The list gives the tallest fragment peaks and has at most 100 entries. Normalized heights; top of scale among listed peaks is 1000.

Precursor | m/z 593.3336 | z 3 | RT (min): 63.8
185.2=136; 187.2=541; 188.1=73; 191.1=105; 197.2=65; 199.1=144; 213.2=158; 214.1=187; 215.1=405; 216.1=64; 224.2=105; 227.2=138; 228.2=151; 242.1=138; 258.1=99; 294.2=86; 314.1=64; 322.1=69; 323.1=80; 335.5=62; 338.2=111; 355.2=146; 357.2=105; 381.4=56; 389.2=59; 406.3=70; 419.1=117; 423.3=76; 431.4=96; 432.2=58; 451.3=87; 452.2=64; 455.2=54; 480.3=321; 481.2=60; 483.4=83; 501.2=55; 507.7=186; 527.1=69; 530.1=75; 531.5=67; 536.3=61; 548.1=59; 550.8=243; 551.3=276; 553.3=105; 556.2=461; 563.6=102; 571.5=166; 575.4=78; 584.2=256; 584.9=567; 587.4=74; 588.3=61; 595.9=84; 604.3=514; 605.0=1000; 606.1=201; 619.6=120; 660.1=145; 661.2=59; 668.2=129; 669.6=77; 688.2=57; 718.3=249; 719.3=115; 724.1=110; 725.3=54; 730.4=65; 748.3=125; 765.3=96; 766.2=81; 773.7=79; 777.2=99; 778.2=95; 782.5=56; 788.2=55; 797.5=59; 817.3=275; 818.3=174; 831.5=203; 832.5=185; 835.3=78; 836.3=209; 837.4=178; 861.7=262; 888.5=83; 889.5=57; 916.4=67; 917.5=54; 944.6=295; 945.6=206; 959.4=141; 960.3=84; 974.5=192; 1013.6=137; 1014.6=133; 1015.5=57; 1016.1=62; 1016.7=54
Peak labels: 294.2 (y2 +FK), 730.4 (y6), 817.3 (y7 +S), 916.4 (y8 +V), 1013.6 (y9 +P), 556.2 (y10 2+ +P), 604.3 (y11 2+ +P), 782.5 (y14 2+ +VQE), 215.1 (b2 +TL), 314.1 (b3 +V), 571.5 (b5 +QE), 668.2 (b6 +P), 765.3 (b7 +P), 575.4 (b11 2+), 197.2 (b2-H2O), 553.3 (b5-H2O), 187.2 (a2), 818.3 (y7 isotope)
Likeliest peptide: TLVQEPPPVSTVVHFK
Reliability: 0.99
Alternatives: none found
Modifications: none
Theoretical neutral mass: 1776.9774 Da
Precursor mass error: +0.9 ppm
Source protein: Tensin-3 (Tns3, Q5SSZ5)
Protein's organism: Mus musculus

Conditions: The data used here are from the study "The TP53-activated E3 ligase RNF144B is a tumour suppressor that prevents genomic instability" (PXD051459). Sample origin: Mus musculus. The sample: material: oncogene-expressing (E1A, HRas G12V) mouse embryonic fibroblasts; genotype: Rnf144b knockdown (shRNA); medium: DMEM with 10% FBS. The protease used was trypsin. Peptides were fragmented with HCD and the spectra were recorded on Orbitrap Eclipse. Low-resolution MS/MS; allow 0.5 m/z on fragment masses.